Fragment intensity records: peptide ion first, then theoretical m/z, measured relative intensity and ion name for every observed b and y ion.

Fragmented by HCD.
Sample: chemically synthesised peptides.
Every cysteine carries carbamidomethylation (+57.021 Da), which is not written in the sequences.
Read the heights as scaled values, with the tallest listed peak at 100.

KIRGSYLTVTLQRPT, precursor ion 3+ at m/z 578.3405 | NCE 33
{120.066, 7.00} y1
{217.118, 10.00} y2
{307.685, 6.00} y5++
{353.206, 8.00} b6++
{358.208, 5.00} y6++
{373.219, 14.00} y3
{407.743, 2.00} y7++
{409.748, 29.00} b7++
{460.272, 37.01} b8++
{501.278, 62.01} y4
{509.806, 15.00} b9++
{542.341, 3.00} b5
{560.330, 6.00} b10++
{614.362, 47.00} y5
{705.404, 13.00} b6
{715.410, 100.00} y6
{758.952, 3.00} b13++
{802.960, 1.00} y14++
{814.478, 25.00} y7
{818.488, 15.00} b7
{915.526, 16.00} y8
{919.536, 11.00} b8
{1018.604, 4.00} b9

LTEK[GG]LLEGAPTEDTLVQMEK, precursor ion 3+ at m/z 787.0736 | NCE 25
{147.113, 4.00} y1
{215.139, 7.00} b2
{276.155, 2.00} y2
{407.196, 5.00} y3
{499.779, 3.00} b8++
{535.254, 9.00} y4
{586.320, 4.00} b4
{634.323, 13.00} y5
{645.816, 100.00} y11++
{681.334, 6.00} y12++
{698.870, 2.00} b12++
{699.404, 8.00} b5
{709.845, 4.00} y13++
{747.407, 7.00} y6
{756.383, 2.00} b13++
{774.367, 4.00} y14++
{812.488, 7.00} b6
{830.909, 3.00} y15++
{848.455, 7.00} y7
{941.530, 10.00} b7
{963.482, 14.00} y8
{998.552, 4.00} b8
{1008.520, 4.00} y17++
{1069.589, 41.99} b9
{1073.041, 6.00} y18++
{1092.524, 11.00} y9
{1123.565, 4.00} y19++
{1193.572, 9.00} y10
{1290.625, 29.00} y11
{1418.683, 3.00} y13

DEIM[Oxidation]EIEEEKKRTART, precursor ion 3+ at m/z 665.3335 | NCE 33
{120.066, 9.00} y1
{245.077, 81.01} b2
{276.167, 18.99} y2
{358.161, 23.00} b3
{430.775, 7.00} y7++
{448.251, 4.00} y4
{495.296, 10.00} y8++
{505.196, 6.00} b4
{559.817, 21.00} y9++
{604.353, 8.00} y5
{624.339, 56.01} y10++
{680.881, 66.02} y11++
{745.402, 100.00} y12++
{818.920, 85.99} y13++
{875.462, 20.00} y14++

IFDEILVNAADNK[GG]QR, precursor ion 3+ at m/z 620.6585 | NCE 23
{175.119, 2.00} y1
{261.160, 26.00} b2
{303.178, 4.00} y2
{376.187, 7.00} b3
{423.215, 4.00} y6++
{458.733, 3.00} y7++
{505.229, 11.00} b4
{515.755, 9.00} y8++
{545.315, 2.00} y3
{565.289, 12.00} y9++
{618.313, 9.00} b5
{621.831, 23.00} y10++
{659.358, 5.00} y4
{678.373, 15.00} y11++
{731.397, 7.00} b6
{742.894, 11.00} y12++
{774.385, 14.00} y5
{800.408, 100.00} y13++
{830.466, 3.00} b7
{845.422, 14.00} y6
{873.942, 48.00} y14++
{916.460, 8.00} y7
{944.509, 3.00} b8
{1015.546, 2.00} b9
{1030.502, 23.00} y8
{1129.571, 10.00} y9
{1242.655, 5.00} y10

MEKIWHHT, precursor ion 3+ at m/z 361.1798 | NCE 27
{120.066, 77.20} y1
{197.595, 5.26} y3++
{257.124, 100.00} y2
{261.090, 14.04} b2
{394.183, 70.17} y3
{411.224, 45.61} y6++
{475.746, 78.96} y7++
{580.263, 73.68} y4
{693.347, 80.71} y5
{825.408, 7.02} b6

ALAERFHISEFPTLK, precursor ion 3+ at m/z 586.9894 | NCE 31
{147.113, 16.00} y1
{185.128, 18.01} b2
{256.166, 2.00} b3
{260.197, 10.00} y2
{361.245, 2.00} y3
{413.222, 38.99} b7++
{458.297, 23.00} y4
{469.764, 12.00} b8++
{513.280, 9.00} b9++
{536.295, 2.00} y9++
{541.309, 2.00} b5
{577.801, 22.00} b10++
{605.366, 14.00} y5
{651.336, 26.00} b11++
{687.880, 4.00} y11++
{688.378, 10.00} b6
{699.862, 3.00} b12++
{734.408, 9.00} y6
{750.386, 6.00} b13++
{752.401, 11.00} y12++
{787.920, 100.00} y13++
{821.440, 52.98} y7
{825.437, 38.99} b7
{844.462, 12.00} y14++
{934.524, 12.00} y8
{938.521, 5.00} b8
{1154.595, 3.00} b10
{1301.664, 5.00} b11

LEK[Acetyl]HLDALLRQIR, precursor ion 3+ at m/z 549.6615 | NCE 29
{175.119, 6.00} y1
{243.134, 15.00} b2
{413.239, 14.00} b3
{416.262, 1.00} y3
{435.288, 45.00} y7++
{492.801, 14.00} y8++
{538.311, 5.00} b9++
{549.343, 54.00} y9++
{617.873, 100.00} y10++
{663.382, 1.00} b5
{680.391, 2.00} b11++
{702.925, 89.01} y11++
{767.447, 27.00} y12++
{778.409, 8.00} b6
{869.568, 2.00} y7

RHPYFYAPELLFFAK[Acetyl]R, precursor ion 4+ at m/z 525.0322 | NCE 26
{175.119, 2.00} y1
{282.169, 11.00} y4++
{294.167, 3.00} b2
{345.224, 8.00} y2
{355.703, 18.99} y5++
{412.245, 2.00} y6++
{416.262, 34.01} y3
{432.711, 6.00} b6++
{468.230, 24.00} b7++
{516.756, 3.00} b8++
{563.330, 68.02} y4
{581.277, 100.00} b9++
{637.819, 56.98} b10++
{694.362, 21.00} b11++
{701.352, 3.00} b5
{710.398, 75.98} y5
{767.896, 3.00} b12++
{823.482, 12.00} y6
{864.415, 6.00} b6
{935.452, 40.99} b7
{1161.548, 17.00} b9
{1274.632, 5.00} b10

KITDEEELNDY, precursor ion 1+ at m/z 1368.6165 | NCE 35
{242.186, 18.01} b2
{343.234, 36.01} b3
{411.151, 7.00} y3
{458.261, 74.02} b4
{587.304, 46.00} b5
{716.346, 70.02} b6
{845.389, 100.00} b7
{958.473, 85.99} b8
{1072.516, 41.99} b9
{1187.543, 56.01} b10

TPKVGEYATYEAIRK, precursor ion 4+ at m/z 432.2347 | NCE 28
{147.113, 2.25} y1
{199.108, 8.99} b2
{242.150, 2.25} b5++
{244.171, 13.49} y4++
{303.214, 8.99} y2
{306.671, 6.74} b6++
{308.692, 7.87} y5++
{327.203, 4.50} b3
{372.201, 10.11} y9+++
{388.203, 4.50} b7++
{390.224, 37.08} y6++
{415.215, 3.37} y10+++
{416.298, 19.10} y3
{423.721, 13.49} b8++
{426.271, 14.61} b4
{440.748, 70.80} y7++
{474.245, 7.87} b9++
{476.267, 91.02} y8++
{483.293, 7.87} b5
{487.335, 59.57} y4
{509.944, 13.49} y13+++
{542.295, 100.00} y14+++
{555.777, 3.37} b10++
{557.798, 33.72} y9++
{612.335, 35.96} b6
{616.378, 62.94} y5
{622.320, 4.50} y10++
{650.830, 14.61} y11++
{700.364, 40.45} y12++
{764.412, 13.49} y13++
{775.398, 15.73} b7
{779.441, 26.98} y6
{846.436, 12.36} b8
{880.489, 15.73} y7
{947.483, 4.50} b9
{951.526, 5.62} y8